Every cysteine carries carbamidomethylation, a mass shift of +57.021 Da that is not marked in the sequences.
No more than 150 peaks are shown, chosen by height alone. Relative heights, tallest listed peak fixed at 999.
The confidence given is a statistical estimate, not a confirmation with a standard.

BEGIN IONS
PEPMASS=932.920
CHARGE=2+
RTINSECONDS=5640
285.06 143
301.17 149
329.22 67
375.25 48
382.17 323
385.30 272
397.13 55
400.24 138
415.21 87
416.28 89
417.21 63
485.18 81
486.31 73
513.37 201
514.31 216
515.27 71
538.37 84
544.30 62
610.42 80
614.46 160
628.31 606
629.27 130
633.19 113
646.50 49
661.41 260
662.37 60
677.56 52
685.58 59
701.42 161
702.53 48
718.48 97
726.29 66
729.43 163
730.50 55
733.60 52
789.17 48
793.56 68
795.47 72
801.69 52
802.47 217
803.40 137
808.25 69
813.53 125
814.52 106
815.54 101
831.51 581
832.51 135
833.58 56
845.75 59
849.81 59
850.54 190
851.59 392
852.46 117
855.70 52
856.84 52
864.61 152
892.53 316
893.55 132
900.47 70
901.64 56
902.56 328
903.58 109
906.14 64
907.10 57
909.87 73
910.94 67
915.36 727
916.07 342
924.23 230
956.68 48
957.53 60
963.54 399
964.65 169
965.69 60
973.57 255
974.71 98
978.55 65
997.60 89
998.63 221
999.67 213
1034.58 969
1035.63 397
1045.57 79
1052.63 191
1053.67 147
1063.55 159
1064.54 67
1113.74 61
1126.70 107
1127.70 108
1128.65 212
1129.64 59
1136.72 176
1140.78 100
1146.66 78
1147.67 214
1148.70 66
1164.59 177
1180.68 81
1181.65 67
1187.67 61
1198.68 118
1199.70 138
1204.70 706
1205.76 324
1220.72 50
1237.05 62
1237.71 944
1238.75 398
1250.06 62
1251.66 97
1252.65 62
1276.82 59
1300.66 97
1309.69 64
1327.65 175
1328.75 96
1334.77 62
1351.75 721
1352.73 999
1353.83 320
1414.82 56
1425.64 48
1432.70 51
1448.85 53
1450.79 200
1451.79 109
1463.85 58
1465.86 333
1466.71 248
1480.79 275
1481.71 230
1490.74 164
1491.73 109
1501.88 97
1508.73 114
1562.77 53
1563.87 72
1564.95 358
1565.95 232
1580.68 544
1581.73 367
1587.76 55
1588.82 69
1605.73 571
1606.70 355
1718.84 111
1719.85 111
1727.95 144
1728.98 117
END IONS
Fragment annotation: 375.25 y3 | 538.37 y4 | 701.42 y5 | 802.47 y6 | 1052.63 y8 | 1180.68 y9 | 1237.71 y10 | 1352.73 y11 | 1465.86 y12 | 733.60 y12++ | 1580.68 y13 | 1727.95 y14 | 864.61 y14++ | 400.24 b3 | 513.37 b4 | 628.31 b5 | 813.53 b7 | 900.47 b8 | 1063.55 b9 | 1164.59 b10 | 1327.65 b11 | 1490.74 b12 | 1605.73 b13 | 1718.84 b14 | 1220.72 y10-NH3 | 1334.77 y11-H2O | 1562.77 y13-H2O | 1563.87 y13-NH3 | 382.17 b3-H2O | 795.47 b7-H2O | 1045.57 b9-H2O | 1146.66 b10-H2O | 1309.69 b11-H2O | 1587.76 b13-H2O | 924.23 parent-H2O++ | 629.27 b5 isotope | 702.53 y5 isotope | 803.40 y6 isotope | 1053.67 y8 isotope | 1064.54 b9 isotope | 1181.65 y9 isotope | 1238.75 y10 isotope | 1328.75 b11 isotope | 1353.83 y11 isotope | 1466.71 y12 isotope | 1491.73 b12 isotope | 1581.73 y13 isotope | 1606.70 b13 isotope | 1719.85 b14 isotope | 1728.98 y14 isotope
Putative peptide: HFDLN(deam)GQSYTYYDLK (98%)
Modifications: deamidation on N5
Theoretical neutral mass: 1863.8315 Da
Protein: Aconitate hydratase A (acnA, P63433)
Neutral mass: 1863.825 Da
Order taken from the database: none

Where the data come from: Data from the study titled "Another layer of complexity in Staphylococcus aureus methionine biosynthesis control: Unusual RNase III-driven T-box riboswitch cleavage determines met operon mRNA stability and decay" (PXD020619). In terms of species, the sample is from Staphylococcus aureus subsp. aureus str. Newman. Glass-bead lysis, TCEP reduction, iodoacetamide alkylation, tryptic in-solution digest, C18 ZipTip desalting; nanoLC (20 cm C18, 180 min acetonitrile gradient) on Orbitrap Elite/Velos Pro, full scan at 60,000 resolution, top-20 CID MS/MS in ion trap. Digestion protease: trypsin. Peptides were fragmented with CID. The fragment scans are low resolution (about ±0.5 m/z).